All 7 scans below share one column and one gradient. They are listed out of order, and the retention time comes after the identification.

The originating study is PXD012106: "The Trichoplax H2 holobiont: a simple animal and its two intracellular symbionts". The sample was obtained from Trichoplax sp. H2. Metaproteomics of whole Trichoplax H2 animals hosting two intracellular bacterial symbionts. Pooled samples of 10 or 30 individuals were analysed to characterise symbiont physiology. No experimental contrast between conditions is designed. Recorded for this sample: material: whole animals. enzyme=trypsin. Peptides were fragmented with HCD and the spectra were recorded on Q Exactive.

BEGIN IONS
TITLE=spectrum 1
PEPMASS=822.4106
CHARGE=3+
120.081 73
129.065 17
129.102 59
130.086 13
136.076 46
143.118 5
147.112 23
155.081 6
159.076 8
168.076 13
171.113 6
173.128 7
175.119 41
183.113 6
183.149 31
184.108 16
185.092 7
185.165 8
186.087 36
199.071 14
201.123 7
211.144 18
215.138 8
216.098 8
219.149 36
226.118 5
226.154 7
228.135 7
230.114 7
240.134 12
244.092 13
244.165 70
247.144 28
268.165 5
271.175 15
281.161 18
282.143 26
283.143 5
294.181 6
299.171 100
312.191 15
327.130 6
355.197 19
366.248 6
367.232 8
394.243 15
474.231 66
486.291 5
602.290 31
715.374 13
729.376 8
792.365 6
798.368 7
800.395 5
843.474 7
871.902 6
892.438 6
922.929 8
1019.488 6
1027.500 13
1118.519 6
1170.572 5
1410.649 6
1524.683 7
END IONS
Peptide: QGLLPLTFANSSDYDKIQPSDR (confidence 90%)
Labelled peaks: 299.171 -> b3, 120.081 -> F immonium, 474.231 -> y4, 136.076 -> Y immonium, 175.119 -> y1, 186.087 -> b2, 602.290 -> y5, 183.149 -> internal-LP-28, 282.143 -> b3-17, 281.161 -> b3-18, 211.144 -> internal-LP, 312.191 -> internal-PLT, 394.243 -> b4-18, 271.175 -> a3, 168.076 -> b2-18, 1027.500 -> y18(2+), 715.374 -> y6, 215.138 -> internal-LT, 1524.683 -> y13, 185.092 -> internal-PS, 798.368 -> y14(2+), 843.474 -> y7, 294.181 -> internal-PLT-18, 1410.649 -> y12, 871.902 -> y15(2+), 171.113 -> internal-GL, 143.118 -> internal-GL-28, 226.118 -> internal-QP
Recorded at 383.9 min

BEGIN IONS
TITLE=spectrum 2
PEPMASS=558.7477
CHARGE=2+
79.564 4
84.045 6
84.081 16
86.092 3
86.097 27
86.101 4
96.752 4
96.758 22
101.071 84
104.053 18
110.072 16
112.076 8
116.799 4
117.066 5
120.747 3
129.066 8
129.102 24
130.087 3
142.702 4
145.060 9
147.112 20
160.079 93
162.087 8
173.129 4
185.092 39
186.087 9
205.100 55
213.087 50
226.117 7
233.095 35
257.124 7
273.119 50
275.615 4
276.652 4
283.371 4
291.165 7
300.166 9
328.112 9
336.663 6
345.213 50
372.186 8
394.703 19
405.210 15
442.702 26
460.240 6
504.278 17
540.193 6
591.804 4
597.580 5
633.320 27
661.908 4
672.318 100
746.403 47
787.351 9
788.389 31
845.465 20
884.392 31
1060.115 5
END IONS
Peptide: MTPDPDDPTK (confidence 99%)
Labelled peaks: 672.318 -> y6, 205.100 -> a2, 345.213 -> y3, 233.095 -> b2, 884.392 -> y8, 442.702 -> y8(2+), 129.102 -> y1-18, 147.112 -> y1, 104.053 -> M immonium, 84.081 -> K-17 immonium, 328.112 -> internal-DPD, 787.351 -> y7, 336.663 -> y6(2+), 460.240 -> y4, 540.193 -> internal-PDPDD, 130.087 -> y1-17
Apparently also in the isolation window: SGQVLEVNGSK [z=2] - 145.060 -> b2, 273.119 -> b3, 291.165 -> y3, 372.186 -> b4, 405.210 -> y4, 504.278 -> y5, 633.320 -> y6, 746.403 -> y7, 845.465 -> y8
Recorded at 63.6 min

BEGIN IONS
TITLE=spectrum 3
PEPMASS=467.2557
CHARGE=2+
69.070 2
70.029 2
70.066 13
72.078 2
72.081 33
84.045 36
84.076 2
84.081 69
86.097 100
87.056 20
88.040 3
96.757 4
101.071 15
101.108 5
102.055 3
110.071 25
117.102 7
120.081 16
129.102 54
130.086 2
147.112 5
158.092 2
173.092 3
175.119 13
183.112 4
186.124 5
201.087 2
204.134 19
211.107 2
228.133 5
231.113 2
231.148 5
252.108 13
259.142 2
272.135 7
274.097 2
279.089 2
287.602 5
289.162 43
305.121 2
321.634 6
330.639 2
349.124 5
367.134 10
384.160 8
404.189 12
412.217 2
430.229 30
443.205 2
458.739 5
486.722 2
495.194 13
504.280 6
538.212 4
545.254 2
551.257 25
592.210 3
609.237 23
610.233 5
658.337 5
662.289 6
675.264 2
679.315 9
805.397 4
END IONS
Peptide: KFIDPEGK (confidence 99%)
Labelled peaks: 86.097 -> L/I immonium, 84.081 -> K-17 immonium, 129.102 -> y1-18, 84.045 -> E-18 immonium, 430.229 -> y4, 204.134 -> y2, 120.081 -> F immonium, 70.066 -> P immonium, 504.280 -> b4, 101.108 -> a1, 147.112 -> y1, 658.337 -> y6, 458.739 -> prec-17(2+), 186.124 -> y2-18, 102.055 -> E immonium, 88.040 -> D immonium, 545.254 -> y5, 259.142 -> b2-17, 130.086 -> y1-17, 412.217 -> y4-18
Apparently also in the isolation window: HNDQNLQFDNR [z=3] - 175.119 -> y1, 252.108 -> b2, 289.162 -> y2, 367.134 -> b3, 404.189 -> y3, 495.194 -> b4, 551.257 -> y4, 609.237 -> b5, 679.315 -> y5
Recorded at 55.2 min

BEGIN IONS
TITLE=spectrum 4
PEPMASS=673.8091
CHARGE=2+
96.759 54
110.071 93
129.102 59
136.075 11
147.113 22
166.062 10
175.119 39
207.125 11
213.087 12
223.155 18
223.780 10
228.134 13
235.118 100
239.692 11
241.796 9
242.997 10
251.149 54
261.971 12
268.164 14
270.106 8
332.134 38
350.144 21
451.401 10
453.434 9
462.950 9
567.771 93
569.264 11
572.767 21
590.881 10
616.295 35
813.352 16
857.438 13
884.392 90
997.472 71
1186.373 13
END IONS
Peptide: DPHLAC[Carbamidomethyl]VSYER (confidence 99%)
Labelled peaks: 235.118 -> internal-PH, 110.071 -> H immonium, 567.771 -> y9(2+), 884.392 -> y7, 997.472 -> y8, 251.149 -> internal-HL, 175.119 -> y1, 332.134 -> b3-18, 616.295 -> y10(2+), 350.144 -> b3, 223.155 -> internal-HL-28, 813.352 -> y6, 213.087 -> b2, 136.075 -> Y immonium, 207.125 -> internal-PH-28
Recorded at 93.9 min

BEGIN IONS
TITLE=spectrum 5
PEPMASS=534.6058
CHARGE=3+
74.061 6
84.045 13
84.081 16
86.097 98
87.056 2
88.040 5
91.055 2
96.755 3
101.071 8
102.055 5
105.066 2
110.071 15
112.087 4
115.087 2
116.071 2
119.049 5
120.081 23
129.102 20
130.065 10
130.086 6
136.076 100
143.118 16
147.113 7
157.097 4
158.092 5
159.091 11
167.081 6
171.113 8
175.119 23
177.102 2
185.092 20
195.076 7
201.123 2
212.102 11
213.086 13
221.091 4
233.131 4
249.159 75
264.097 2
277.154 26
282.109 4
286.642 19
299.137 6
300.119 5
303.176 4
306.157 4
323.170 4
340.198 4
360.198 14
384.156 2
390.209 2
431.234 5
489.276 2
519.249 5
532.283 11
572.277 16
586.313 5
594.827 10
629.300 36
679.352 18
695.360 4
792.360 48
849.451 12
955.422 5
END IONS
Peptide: DPSNPNKGIFTQQR (confidence 99%)
Labelled peaks: 86.097 -> L/I immonium, 792.360 -> b8-18, 175.119 -> y1, 120.081 -> F immonium, 185.092 -> a2, 679.352 -> y5, 84.081 -> K-17 immonium, 213.086 -> b2, 84.045 -> Q-17 immonium, 849.451 -> y7, 532.283 -> y4, 594.827 -> y10(2+), 101.071 -> Q immonium, 195.076 -> b2-18, 74.061 -> T immonium, 300.119 -> b3, 88.040 -> a1, 431.234 -> y3, 158.092 -> y1-17, 586.313 -> y10-17(2+), 282.109 -> b3-18, 695.360 -> y12(2+), 303.176 -> y2, 340.198 -> internal-PNK, 112.087 -> R-17 immonium, 489.276 -> y8(2+), 87.056 -> N immonium
Apparently also in the isolation window: IYYGPDANR [z=2] - 277.154 -> b2, 360.198 -> y3, 572.277 -> y5, 629.300 -> y6, 955.422 -> y8
Recorded at 78.4 min

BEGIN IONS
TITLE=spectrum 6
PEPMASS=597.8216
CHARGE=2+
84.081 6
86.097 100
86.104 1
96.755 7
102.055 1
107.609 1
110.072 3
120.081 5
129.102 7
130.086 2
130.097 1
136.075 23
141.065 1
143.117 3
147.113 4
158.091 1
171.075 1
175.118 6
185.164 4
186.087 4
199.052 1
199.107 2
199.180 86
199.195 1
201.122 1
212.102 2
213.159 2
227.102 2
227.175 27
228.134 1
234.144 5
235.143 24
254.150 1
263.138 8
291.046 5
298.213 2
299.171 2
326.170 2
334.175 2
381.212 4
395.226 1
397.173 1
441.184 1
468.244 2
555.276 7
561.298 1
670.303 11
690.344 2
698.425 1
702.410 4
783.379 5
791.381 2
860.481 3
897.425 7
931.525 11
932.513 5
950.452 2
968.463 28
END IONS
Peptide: LIANLDSSFSK (confidence 99%)
Labelled peaks: 86.097 -> L/I immonium, 199.180 -> a2, 968.463 -> y9, 227.175 -> b2, 670.303 -> y6, 555.276 -> y5, 897.425 -> y8, 129.102 -> y1-18, 84.081 -> K-17 immonium, 234.144 -> y2, 783.379 -> y7, 120.081 -> F immonium, 147.113 -> y1, 381.212 -> y3, 186.087 -> internal-AN, 298.213 -> b3, 468.244 -> y4, 299.171 -> internal-IAN, 950.452 -> y9-18, 130.086 -> y1-17, 228.134 -> internal-NL, 395.226 -> b4-17, 158.091 -> internal-AN-28
Recorded at 169.9 min

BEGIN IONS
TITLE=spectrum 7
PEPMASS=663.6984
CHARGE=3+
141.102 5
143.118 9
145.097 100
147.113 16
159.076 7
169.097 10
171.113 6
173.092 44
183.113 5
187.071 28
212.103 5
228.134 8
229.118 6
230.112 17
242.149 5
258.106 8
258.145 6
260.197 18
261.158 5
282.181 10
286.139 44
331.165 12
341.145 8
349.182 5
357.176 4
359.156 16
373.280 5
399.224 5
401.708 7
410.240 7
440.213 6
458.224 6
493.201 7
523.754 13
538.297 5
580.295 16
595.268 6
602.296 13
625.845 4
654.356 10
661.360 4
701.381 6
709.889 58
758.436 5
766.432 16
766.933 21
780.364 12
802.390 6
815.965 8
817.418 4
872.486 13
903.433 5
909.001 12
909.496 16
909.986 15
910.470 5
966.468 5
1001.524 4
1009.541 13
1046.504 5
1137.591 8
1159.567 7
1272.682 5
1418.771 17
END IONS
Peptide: TAGEVLPALQHNQEQIIK (confidence 99%)
Labelled peaks: 145.097 -> a2, 709.889 -> y12(2+), 173.092 -> b2, 286.139 -> internal-GEV, 187.071 -> internal-GE, 766.933 -> y13(2+) isotope, 260.197 -> y2, 1418.771 -> y12, 230.112 -> b3, 909.496 -> y16(2+) isotope, 766.432 -> y13(2+), 147.113 -> y1, 359.156 -> b4, 1009.541 -> y8, 872.486 -> y7, 909.001 -> y16(2+), 169.097 -> internal-PA, 282.181 -> internal-LPA, 815.965 -> y14(2+), 341.145 -> b4-18, 258.106 -> internal-QE, 1137.591 -> y9, 159.076 -> internal-GE-28, 410.240 -> internal-PALQ, 229.118 -> internal-EV, 440.213 -> b5-18, 458.224 -> b5, 701.381 -> y12-17(2+), 141.102 -> internal-PA-28, 242.149 -> internal-LQ, 212.103 -> b3-18, 399.224 -> internal-GEVL, 373.280 -> y3, 758.436 -> y6, 625.845 -> y10(2+), 357.176 -> internal-AGEV, 661.360 -> y11(2+)
Recorded at 170.0 min